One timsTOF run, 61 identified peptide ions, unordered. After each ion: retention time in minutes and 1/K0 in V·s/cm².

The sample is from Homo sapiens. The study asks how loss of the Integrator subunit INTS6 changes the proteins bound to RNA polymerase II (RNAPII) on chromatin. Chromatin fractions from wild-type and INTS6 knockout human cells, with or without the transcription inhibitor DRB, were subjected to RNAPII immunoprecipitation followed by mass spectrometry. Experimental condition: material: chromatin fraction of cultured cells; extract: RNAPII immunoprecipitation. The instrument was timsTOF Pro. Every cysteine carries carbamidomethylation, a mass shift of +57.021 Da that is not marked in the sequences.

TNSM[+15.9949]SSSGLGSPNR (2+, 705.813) RT 7.8 min; 1/K0 = 0.909
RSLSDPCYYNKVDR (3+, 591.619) RT 12.8 min; 1/K0 = 0.852
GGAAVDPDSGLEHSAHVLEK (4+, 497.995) RT 17.9 min; 1/K0 = 0.788
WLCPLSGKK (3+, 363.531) RT 18.2 min; 1/K0 = 0.706
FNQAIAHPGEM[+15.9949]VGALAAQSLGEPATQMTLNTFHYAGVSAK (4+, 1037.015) RT 35.7 min; 1/K0 = 1.132
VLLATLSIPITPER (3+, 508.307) RT 38.7 min; 1/K0 = 0.822
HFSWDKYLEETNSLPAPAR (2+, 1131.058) RT 29.8 min; 1/K0 = 1.269
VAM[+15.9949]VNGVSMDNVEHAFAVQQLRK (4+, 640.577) RT 28.5 min; 1/K0 = 0.896
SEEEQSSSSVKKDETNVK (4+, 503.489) RT 6.3 min; 1/K0 = 0.780
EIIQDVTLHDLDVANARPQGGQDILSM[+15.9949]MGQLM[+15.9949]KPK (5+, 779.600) RT 33.9 min; 1/K0 = 1.015
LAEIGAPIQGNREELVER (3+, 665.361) RT 22.3 min; 1/K0 = 0.870
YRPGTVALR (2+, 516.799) RT 12.8 min; 1/K0 = 0.838
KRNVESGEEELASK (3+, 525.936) RT 7.8 min; 1/K0 = 0.745
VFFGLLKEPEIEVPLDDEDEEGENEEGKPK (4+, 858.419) RT 36.1 min; 1/K0 = 0.986
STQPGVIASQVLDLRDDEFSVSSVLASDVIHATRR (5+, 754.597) RT 42.5 min; 1/K0 = 0.939
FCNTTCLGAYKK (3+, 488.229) RT 13.9 min; 1/K0 = 0.780
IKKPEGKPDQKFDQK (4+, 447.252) RT 6.1 min; 1/K0 = 0.767
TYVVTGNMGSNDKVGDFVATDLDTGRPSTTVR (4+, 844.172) RT 27.3 min; 1/K0 = 1.038
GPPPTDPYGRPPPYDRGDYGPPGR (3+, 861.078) RT 17.7 min; 1/K0 = 0.933
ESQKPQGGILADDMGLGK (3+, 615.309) RT 23.2 min; 1/K0 = 0.800
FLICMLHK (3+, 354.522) RT 26.0 min; 1/K0 = 0.691
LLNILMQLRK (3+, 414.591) RT 32.0 min; 1/K0 = 0.708
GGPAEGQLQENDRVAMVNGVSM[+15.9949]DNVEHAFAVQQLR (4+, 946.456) RT 30.9 min; 1/K0 = 1.096
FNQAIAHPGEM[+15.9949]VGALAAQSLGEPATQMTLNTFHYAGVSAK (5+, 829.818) RT 35.6 min; 1/K0 = 1.047
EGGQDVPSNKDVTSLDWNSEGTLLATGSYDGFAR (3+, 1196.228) RT 34.7 min; 1/K0 = 1.089
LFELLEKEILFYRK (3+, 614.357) RT 39.6 min; 1/K0 = 0.869
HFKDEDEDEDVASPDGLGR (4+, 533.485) RT 14.7 min; 1/K0 = 0.841
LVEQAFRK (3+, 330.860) RT 11.3 min; 1/K0 = 0.663
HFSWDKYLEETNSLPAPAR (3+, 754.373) RT 29.8 min; 1/K0 = 0.944
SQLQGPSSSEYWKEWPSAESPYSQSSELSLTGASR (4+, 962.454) RT 32.0 min; 1/K0 = 1.092
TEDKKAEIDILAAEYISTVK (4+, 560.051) RT 33.9 min; 1/K0 = 0.837
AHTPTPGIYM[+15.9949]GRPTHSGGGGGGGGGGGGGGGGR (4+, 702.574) RT 8.9 min; 1/K0 = 0.866
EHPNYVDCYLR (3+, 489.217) RT 20.0 min; 1/K0 = 0.749
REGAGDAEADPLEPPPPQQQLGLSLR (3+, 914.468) RT 28.5 min; 1/K0 = 0.967
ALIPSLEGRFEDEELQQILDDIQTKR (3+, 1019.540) RT 42.6 min; 1/K0 = 1.186
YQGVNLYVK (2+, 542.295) RT 21.2 min; 1/K0 = 0.897
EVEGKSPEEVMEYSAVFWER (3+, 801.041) RT 36.1 min; 1/K0 = 1.005
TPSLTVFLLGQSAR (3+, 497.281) RT 39.4 min; 1/K0 = 0.813
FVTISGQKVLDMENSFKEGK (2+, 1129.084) RT 39.8 min; 1/K0 = 1.216
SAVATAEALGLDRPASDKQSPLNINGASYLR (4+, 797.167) RT 29.8 min; 1/K0 = 0.961
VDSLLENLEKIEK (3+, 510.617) RT 32.6 min; 1/K0 = 0.842
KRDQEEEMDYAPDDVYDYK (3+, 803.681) RT 19.8 min; 1/K0 = 0.910
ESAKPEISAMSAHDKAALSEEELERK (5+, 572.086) RT 17.2 min; 1/K0 = 0.842
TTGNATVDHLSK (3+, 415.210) RT 8.8 min; 1/K0 = 0.741
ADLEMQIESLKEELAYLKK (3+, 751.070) RT 39.2 min; 1/K0 = 0.967
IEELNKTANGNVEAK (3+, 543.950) RT 10.8 min; 1/K0 = 0.779
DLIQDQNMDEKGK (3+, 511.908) RT 13.7 min; 1/K0 = 0.765
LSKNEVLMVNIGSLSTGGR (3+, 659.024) RT 30.1 min; 1/K0 = 0.852
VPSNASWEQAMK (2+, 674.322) RT 20.4 min; 1/K0 = 0.966
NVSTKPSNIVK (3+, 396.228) RT 9.1 min; 1/K0 = 0.736
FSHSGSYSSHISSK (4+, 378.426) RT 7.8 min; 1/K0 = 0.700
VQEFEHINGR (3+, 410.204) RT 12.6 min; 1/K0 = 0.722
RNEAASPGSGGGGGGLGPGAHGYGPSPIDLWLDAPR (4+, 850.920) RT 33.8 min; 1/K0 = 0.901
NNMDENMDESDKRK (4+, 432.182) RT 6.4 min; 1/K0 = 0.672
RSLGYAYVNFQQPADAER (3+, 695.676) RT 23.6 min; 1/K0 = 0.859
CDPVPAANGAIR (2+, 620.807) RT 16.0 min; 1/K0 = 0.884
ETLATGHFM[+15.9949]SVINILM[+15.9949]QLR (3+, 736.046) RT 42.4 min; 1/K0 = 0.873
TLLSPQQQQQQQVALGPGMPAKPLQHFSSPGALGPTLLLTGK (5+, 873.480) RT 36.7 min; 1/K0 = 1.079
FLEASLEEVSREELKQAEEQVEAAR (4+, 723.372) RT 37.5 min; 1/K0 = 0.937
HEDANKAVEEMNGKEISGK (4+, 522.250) RT 11.7 min; 1/K0 = 0.791
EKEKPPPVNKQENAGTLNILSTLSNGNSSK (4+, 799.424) RT 24.3 min; 1/K0 = 0.810